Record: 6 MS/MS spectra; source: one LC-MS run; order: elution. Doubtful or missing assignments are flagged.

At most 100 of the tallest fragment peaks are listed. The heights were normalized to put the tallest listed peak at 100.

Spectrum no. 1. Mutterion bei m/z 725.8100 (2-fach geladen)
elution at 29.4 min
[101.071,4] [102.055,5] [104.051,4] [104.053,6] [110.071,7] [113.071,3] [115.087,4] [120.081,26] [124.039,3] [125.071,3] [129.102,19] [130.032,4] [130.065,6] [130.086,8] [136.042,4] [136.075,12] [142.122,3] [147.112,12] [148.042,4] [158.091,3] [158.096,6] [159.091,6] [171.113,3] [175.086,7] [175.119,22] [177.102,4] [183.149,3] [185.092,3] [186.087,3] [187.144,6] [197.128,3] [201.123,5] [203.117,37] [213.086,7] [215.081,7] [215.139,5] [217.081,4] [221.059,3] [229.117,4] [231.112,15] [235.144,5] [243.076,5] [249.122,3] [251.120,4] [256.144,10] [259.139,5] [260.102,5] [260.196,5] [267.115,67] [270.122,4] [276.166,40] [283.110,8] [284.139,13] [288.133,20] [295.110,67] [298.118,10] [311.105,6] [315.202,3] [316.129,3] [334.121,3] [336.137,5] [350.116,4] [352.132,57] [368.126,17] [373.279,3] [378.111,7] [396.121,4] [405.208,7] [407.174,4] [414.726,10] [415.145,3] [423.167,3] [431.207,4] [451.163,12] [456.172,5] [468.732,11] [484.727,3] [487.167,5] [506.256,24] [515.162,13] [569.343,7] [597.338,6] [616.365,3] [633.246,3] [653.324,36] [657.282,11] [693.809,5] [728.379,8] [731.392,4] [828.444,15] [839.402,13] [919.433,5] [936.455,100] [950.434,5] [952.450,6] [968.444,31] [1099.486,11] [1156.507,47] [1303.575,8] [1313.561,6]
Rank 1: M(ox)FGM(diox)PWFTETR
How sure: 0.90
Molecular formula: C65H91N15O19S2 | Calculated mass: 1449.6057 Da | Bonds covered: 10 of 10 | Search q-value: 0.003 | From protein: Extracellular solute-binding protein family 1 (Cthe_1020, A3DE73) | Residues: 155-165 | Observed mass: 1449.605 Da | Order not fixed by the main ion series: none
Labelled peaks: 102.055 [imm(E)] | 104.053 [imm(M)] | 120.081 [imm(F)] | 158.091 [y1-NH3] | 159.091 [imm(W)] | 175.119 [y1] | 221.059 [int(GM(diox))] | 231.112 [b2-CH4SO] | 249.122 [int(FT)] | 256.144 [int(PW-CO)] | 259.139 [y2-NH3] | 267.115 [a2] | 276.166 [y2] | 284.139 [int(PW)] | 288.133 [b3-CH4SO] | 295.110 [b2] | 334.121 [b3-H2O] | 352.132 [b3] | 368.126 [int(FGM(diox))] | 405.208 [y3] | 431.207 [int(PWF)] | 451.163 [b4-CH4SO] | 468.732 [y7++] | 487.167 [a4] | 506.256 [y4] | 515.162 [b4] | 653.324 [y5] | 693.809 [parent-CH4SO++] | 839.402 [y6] | 919.433 [y7-NH3] | 936.455 [y7] | 1099.486 [y8] | 1156.507 [y9] | 1303.575 [y10]

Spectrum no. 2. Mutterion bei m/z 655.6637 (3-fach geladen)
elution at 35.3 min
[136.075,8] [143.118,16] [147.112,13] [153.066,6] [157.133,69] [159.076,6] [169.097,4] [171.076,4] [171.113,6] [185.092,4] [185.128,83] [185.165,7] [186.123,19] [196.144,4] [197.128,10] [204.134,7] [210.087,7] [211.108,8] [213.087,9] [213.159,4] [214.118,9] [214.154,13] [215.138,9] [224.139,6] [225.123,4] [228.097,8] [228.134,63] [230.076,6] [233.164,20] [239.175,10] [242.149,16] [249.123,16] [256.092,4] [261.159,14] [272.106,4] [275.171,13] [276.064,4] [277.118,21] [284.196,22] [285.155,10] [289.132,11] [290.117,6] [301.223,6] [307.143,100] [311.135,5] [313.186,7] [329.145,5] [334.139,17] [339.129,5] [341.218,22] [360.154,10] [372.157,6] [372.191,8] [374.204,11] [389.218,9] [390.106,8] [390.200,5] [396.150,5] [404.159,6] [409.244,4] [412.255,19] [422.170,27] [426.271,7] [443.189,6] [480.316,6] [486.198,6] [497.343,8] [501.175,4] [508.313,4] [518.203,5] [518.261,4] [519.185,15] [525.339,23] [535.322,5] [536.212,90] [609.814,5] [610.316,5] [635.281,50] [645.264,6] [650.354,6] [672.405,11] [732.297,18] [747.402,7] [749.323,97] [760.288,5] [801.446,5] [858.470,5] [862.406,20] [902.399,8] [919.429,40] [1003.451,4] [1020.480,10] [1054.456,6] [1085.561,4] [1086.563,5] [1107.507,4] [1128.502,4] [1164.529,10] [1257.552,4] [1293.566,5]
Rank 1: ALVQLFEGSTGLNVNDC(cam)K
How sure: 0.75
Competing matches: other, 0.25
Observed mass: 1963.969 Da
Labelled peaks: 143.118 [int(GL-CO)] | 147.112 [y1] | 157.133 [a2] | 159.076 [int(TG)] | 171.113 [int(GL)] | 185.128 [b2] | 185.165 [int(LV-CO)] | 186.123 [int(NV-CO)] | 213.159 [int(LV)] | 214.118 [int(NV)] | 214.154 [int(QL-CO)] | 228.134 [int(VQ)] | 230.076 [int(ND)] | 233.164 [int(LF-CO)] | 242.149 [int(QL)] | 249.123 [int(FE-CO)] | 261.159 [int(LF)] | 276.064 [int(DC(cam))] | 277.118 [int(FE)] | 284.196 [b3] | 285.155 [int(GLN)] | 289.132 [y2-H2O] | 290.117 [y2-NH3] | 307.143 [y2] | 329.145 [int(VND)] | 334.139 [int(FEG)] | 341.218 [int(LVQ)] | 372.191 [int(LFE-H2O)] | 389.218 [int(QLF)] | 390.106 [int(NDC(cam))] | 390.200 [int(LFE)] | 404.159 [y3-H2O] | 412.255 [b4] | 422.170 [y3] | 443.189 [int(NVND)] | 497.343 [a5] | 508.313 [b5-NH3] | 518.203 [y4-H2O] | 518.261 [int(QLFE)] | 519.185 [y4-NH3] | 525.339 [b5] | 536.212 [y4] | 635.281 [y5] | 672.405 [b6] | 732.297 [y6-NH3] | 749.323 [y6] | 801.446 [b7] | 858.470 [b8] | 862.406 [y7] | 902.399 [y8-NH3] | 919.429 [y8] | 1003.451 [y9-NH3] | 1020.480 [y9] | 1085.561 [b11-H2O] | 1086.563 [b11-H2O M+1] | 1107.507 [y10] | 1164.529 [y11] | 1293.566 [y12]

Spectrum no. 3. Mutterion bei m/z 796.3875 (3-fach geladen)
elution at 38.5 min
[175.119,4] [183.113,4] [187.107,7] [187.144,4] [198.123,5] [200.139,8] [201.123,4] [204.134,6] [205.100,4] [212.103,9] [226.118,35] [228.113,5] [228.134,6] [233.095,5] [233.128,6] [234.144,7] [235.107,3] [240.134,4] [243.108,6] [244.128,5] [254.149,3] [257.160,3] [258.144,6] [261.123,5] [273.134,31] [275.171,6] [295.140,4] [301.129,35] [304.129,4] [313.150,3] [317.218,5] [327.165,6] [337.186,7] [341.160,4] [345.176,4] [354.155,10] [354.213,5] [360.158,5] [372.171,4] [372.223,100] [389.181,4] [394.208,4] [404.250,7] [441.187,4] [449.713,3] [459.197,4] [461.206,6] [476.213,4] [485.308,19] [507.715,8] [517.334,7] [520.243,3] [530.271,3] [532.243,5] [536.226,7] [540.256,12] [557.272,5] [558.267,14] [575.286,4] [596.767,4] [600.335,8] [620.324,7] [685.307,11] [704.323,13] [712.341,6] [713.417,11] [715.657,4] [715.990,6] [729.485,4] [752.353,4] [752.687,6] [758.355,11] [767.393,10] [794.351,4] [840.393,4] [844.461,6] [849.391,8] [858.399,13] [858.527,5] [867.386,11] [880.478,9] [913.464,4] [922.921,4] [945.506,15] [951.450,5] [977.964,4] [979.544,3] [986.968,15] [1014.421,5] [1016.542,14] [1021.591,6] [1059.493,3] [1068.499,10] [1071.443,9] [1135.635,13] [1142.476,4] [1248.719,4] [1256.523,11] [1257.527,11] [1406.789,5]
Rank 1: YPQSVEYM(ox)GANIATMLDIPQK selected as M+2
How sure: 0.98
Molecular formula: C105H165N25O34S2 | Calculated mass: 2384.1392 Da | Bonds covered: 18 of 20 | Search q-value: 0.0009 | From protein: Methyl-coenzyme M reductase I subunit beta (mcrB, O27236) | Residues: 164-184 | Observed mass: 2386.141 Da (M+2 peak) | Order not fixed by the main ion series: Y1-P2, Q20-K21
Labelled peaks: 233.128 [a2] | 243.108 [int(GAN)] | 257.160 [y2-H2O] | 258.144 [y2-NH3] | 261.123 [b2] | 275.171 [y2] | 295.140 [int(PQS-H2O)] | 304.129 [int(ATM)] | 313.150 [int(PQS)] | 354.213 [y3-H2O] | 360.158 [int(MLD)] | 372.223 [y3] | 389.181 [b3] | 461.206 [int(TMLD)] | 476.213 [b4] | 485.308 [y4] | 557.272 [b5-H2O] | 575.286 [b5] | 600.335 [y5] | 704.323 [b6] | 713.417 [y6] | 844.461 [y7] | 867.386 [b7] | 945.506 [y8] | 1014.421 [b8] | 1016.542 [y9] | 1071.443 [b9] | 1142.476 [b10] | 1256.523 [b11] | 1257.527 [b11 M+1]

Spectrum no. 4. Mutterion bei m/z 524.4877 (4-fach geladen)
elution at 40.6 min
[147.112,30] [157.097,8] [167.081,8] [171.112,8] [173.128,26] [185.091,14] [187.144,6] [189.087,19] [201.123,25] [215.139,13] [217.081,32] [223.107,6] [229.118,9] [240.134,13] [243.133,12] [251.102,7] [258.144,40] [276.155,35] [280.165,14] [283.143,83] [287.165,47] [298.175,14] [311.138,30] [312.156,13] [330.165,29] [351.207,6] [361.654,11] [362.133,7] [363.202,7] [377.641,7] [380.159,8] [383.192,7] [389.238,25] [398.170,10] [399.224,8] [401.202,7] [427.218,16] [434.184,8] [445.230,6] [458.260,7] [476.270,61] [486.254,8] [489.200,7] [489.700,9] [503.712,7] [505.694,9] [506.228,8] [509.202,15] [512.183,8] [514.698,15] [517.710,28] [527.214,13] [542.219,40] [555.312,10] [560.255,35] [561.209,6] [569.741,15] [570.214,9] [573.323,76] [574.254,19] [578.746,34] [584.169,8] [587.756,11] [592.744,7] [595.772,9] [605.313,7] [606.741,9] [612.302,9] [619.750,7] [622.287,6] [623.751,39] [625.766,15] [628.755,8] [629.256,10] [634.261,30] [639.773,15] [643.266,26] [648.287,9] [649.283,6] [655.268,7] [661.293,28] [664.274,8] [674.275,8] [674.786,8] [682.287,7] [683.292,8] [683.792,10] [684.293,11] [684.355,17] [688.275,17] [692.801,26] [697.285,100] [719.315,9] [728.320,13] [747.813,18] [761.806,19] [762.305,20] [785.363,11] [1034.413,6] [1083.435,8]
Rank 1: FYSELAVEGLMDEPSLEK with a calcium ion in place of two protons (+37.947 Da); the site is not settled
How sure: 0.90
From protein: Extracellular solute-binding protein family 1 (Cthe_1020, A3DE73) | Residues: 257-274 | Observed mass: 2093.922 Da
Labelled peaks: 147.112 [y1] | 258.144 [y2-H2O] | 276.155 [y2] | 280.165 [int(PSL-H2O)] | 283.143 [a2] | 287.165 [y5++] | 298.175 [int(PSL)] | 311.138 [b2] | 312.156 [int(SEL-H2O)] | 330.165 [int(SEL)] | 380.159 [b3-H2O] | 389.238 [y3] | 398.170 [b3] | 401.202 [int(SELA)] | 427.218 [int(EPSL)] | 458.260 [y4-H2O] | 476.270 [y4] | 489.200 [int(LMDE)] | 509.202 [b4-H2O] | 527.214 [b4] | 555.312 [y5-H2O] | 573.323 [y5] | 622.287 [b5-H2O] | 634.261 [y11-H2O++] | 643.266 [y11++] | 683.792 [y12-H2O++] | 684.293 [y12-NH3++] | 684.355 [y6-H2O] | 692.801 [y12++] | 719.315 [y13-H2O++] | 728.320 [y13++] | 1034.413 [b9]

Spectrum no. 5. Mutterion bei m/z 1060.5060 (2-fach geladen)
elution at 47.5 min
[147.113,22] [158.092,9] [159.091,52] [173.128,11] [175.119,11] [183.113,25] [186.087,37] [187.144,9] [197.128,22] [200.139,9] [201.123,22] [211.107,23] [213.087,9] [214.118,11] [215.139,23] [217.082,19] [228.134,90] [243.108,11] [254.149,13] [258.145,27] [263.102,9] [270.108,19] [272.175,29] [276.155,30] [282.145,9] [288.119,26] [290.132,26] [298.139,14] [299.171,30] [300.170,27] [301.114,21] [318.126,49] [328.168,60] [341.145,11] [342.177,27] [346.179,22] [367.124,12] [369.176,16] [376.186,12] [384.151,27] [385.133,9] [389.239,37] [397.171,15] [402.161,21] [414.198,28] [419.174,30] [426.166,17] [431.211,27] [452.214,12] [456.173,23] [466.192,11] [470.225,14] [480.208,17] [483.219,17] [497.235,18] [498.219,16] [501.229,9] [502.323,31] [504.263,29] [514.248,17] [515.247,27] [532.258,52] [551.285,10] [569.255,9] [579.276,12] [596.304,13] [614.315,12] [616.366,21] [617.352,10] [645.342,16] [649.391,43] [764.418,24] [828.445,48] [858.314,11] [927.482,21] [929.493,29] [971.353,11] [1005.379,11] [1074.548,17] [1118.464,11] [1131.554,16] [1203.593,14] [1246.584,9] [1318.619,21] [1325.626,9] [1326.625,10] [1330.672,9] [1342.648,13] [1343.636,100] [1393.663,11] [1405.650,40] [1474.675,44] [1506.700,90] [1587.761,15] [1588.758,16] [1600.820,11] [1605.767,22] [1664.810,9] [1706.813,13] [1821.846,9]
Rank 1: no reliable match
Observed mass: 2118.997 Da

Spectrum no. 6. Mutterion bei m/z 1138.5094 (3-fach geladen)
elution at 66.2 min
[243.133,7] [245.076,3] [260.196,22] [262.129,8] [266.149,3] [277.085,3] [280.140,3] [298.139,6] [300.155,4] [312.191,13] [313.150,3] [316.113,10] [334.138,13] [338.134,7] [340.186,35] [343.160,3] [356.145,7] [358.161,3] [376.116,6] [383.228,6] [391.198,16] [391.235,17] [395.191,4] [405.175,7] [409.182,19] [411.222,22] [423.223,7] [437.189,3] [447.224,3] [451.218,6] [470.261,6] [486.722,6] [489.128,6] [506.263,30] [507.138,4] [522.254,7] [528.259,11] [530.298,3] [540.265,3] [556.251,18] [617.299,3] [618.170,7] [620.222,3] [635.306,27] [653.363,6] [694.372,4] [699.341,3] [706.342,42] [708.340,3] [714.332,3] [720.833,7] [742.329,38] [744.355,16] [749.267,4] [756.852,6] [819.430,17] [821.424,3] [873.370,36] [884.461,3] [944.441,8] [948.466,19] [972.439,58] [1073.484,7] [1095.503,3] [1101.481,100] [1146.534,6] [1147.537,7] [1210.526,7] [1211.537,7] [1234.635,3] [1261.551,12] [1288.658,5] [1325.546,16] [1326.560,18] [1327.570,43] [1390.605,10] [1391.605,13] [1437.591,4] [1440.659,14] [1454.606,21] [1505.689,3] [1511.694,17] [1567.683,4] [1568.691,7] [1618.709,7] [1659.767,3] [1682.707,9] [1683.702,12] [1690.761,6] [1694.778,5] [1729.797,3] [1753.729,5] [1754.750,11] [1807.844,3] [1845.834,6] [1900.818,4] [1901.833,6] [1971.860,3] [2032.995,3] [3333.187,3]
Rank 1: HAAEFWMVEPEIAFADLEDDM(ox)ELAEDMLK selected as M+2
How sure: 0.99
Molecular formula: C151H223N33O51S3 | Calculated mass: 3410.5033 Da | Bonds covered: 23 of 28 | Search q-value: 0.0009 | From protein: Asparagine--tRNA ligase (asnS, A3DBI2) | Residues: 241-269 | Observed mass: 3412.506 Da (M+2 peak) | Order not fixed by the main ion series: H1-A3, P10-E11, F14-A15, L28-K29
Labelled peaks: 243.133 [int(EI)] | 245.076 [int(ED)] | 260.196 [y2] | 262.129 [b3-H2O] | 277.085 [int(M(ox)E)] | 280.140 [b3] | 300.155 [int(ADL)] | 316.113 [int(AED)] | 334.138 [int(FAD)] | 338.134 [int(EPE-H2O)] | 340.186 [int(PEI)] | 356.145 [int(EPE)] | 358.161 [int(DLE)] | 376.116 [int(EDM)] | 391.235 [y3] | 405.175 [int(AFAD)] | 409.182 [b4] | 411.222 [int(PEIA)] | 437.189 [b7++] | 447.224 [int(FADL)] | 486.722 [b8++] | 506.263 [y4] | 507.138 [int(EDDM(ox))] | 528.259 [a5] | 556.251 [b5] | 617.299 [y5-H2O] | 635.306 [y5] | 706.342 [y6] | 714.332 [a6] | 720.833 [b12++] | 742.329 [b6] | 819.430 [y7] | 873.370 [b7] | 944.441 [a8] | 948.466 [y8] | 972.439 [b8] | 1073.484 [a9] | 1095.503 [y9] | 1101.481 [b9] | 1146.534 [y10-CH4SO] | 1147.537 [y10-CH4SO M+1] | 1210.526 [y10] | 1211.537 [y21-H2O++] | 1261.551 [y22-NH3++] | 1325.546 [y11] | 1326.560 [y11 M+1] | 1327.570 [b11] | 1390.605 [y12-CH4SO] | 1391.605 [y12-CH4SO M+1] | 1440.659 [b12] | 1454.606 [y12] | 1511.694 [b13] | 1567.683 [y13] | 1568.691 [y13 M+1] | 1618.709 [y14-CH4SO] | 1682.707 [y14] | 1683.702 [y14 M+1] | 1729.797 [b15] | 1900.818 [y16] | 1901.833 [y16 M+1] | 1971.860 [y17]

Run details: Conditions of this sample: organism: SEM1b microbial consortium (Ruminiclostridium thermocellum, Coprothermobacter proteolyticus, Methanothermobacter thermautotrophicus and others); material: cells from culture; medium: spruce cellulose medium; time: 18 h. The digesting enzyme was trypsin. Acquisition details: instrument Q Exactive, fragmentation HCD.